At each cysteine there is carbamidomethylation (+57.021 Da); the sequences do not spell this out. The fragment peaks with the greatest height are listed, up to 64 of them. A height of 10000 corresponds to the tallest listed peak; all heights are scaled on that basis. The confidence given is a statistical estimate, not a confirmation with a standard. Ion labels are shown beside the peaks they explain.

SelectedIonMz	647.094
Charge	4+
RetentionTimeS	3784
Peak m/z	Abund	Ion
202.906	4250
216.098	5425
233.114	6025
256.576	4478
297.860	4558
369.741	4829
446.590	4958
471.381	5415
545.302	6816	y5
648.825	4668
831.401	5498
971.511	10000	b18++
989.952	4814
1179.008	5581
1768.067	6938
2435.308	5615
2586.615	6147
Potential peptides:
* STVDLKPDTQVDRLNTASVSPSVR [60%]

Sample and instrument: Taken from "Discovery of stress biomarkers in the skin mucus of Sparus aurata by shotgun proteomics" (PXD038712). The sample comes from Sparus aurata. Sample conditions: material: skin mucus; treatment: hypoxia. Protease used: trypsin. Instrument | Q Exactive.